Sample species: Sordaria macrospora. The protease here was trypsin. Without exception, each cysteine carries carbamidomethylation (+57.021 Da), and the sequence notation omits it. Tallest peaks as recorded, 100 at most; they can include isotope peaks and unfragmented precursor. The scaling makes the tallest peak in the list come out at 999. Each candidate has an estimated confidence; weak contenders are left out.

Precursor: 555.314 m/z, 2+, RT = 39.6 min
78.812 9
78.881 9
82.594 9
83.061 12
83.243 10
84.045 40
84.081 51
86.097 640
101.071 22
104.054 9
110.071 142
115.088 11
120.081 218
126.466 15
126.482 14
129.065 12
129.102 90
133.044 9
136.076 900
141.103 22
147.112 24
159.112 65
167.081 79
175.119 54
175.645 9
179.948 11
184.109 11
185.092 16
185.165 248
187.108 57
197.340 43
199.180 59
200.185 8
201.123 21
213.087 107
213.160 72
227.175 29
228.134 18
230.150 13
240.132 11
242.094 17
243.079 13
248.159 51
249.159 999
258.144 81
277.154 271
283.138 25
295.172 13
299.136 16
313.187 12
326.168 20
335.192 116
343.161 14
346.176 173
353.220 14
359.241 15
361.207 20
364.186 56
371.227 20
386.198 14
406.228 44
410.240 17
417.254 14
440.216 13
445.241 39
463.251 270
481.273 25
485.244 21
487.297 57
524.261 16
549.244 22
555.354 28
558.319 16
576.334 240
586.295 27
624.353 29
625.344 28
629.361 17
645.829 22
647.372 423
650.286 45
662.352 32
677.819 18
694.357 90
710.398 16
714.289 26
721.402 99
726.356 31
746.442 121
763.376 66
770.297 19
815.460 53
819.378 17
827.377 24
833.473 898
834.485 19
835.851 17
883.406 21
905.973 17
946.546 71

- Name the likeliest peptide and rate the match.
  - YLSVAIGASTK, 99%

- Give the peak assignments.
  147.112,y1
248.159,y2
335.192,y3
406.228,y4
576.334,y6
746.442,y8
833.473,y9
946.546,y10
277.154,b2
364.186,b3
463.251,b4
647.372,b6
129.102,y1-H2O
230.150,y2-H2O
558.319,y6-H2O
815.460,y9-H2O
346.176,b3-H2O
445.241,b4-H2O
629.361,b6-H2O
249.159,a2
101.071,int GA-CO
129.065,int GA
159.112,int SV-CO
187.108,int SV
201.123,int LS
240.132,int SVA-H2O
258.144,int SVA
313.187,int AIGA
371.227,int LSVA
84.081,imm(K-NH3)
86.097,imm(L/I)
136.076,imm(Y)

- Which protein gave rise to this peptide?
  APP protein (app, Q50JB7), residues 41 to 51.

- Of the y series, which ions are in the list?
  y1, y2, y3, y4, y6, y8, y9 and y10.

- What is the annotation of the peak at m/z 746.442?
  At m/z 746.442 the ion is y8, which denotes the last 8 residues (VAIGASTK), charge 1+.